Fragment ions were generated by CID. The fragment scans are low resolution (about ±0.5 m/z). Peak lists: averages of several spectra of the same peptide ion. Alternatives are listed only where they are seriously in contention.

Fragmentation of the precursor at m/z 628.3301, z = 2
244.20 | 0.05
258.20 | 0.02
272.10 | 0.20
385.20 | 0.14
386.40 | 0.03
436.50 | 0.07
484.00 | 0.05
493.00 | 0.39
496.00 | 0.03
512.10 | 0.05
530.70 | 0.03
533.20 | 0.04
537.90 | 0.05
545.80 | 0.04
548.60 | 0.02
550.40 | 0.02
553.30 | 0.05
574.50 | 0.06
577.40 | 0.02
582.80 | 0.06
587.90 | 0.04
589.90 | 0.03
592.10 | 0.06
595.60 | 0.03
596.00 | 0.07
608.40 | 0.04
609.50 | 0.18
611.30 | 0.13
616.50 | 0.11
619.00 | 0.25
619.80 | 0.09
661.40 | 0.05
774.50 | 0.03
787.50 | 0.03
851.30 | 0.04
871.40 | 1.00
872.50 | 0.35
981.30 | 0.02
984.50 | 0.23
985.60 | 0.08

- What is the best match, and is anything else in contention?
  * DGVLPLQQEEK - 99%

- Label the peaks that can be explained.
  244.20 a3
258.20 y2-H2O
272.10 b3
385.20 b4
386.40 b4 iso1
493.00 y8²⁺
533.20 y4
577.40 b6-H2O
619.00 parent-H2O²⁺
661.40 y5
774.50 y6
851.30 b8
871.40 y7
872.50 y7 iso1
984.50 y8
985.60 y8 iso1

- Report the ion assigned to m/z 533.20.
  The annotation at m/z 533.20 is y4, which stands for the last 4 residues (QEEK), charge 1+.

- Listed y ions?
  y4, y5, y6, y7 and y8.

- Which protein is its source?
  Transcription initiation factor TFIID subunit 4 (taf4, Q9P7S4), residues 316 to 326.

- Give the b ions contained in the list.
  b3, b4 and b8.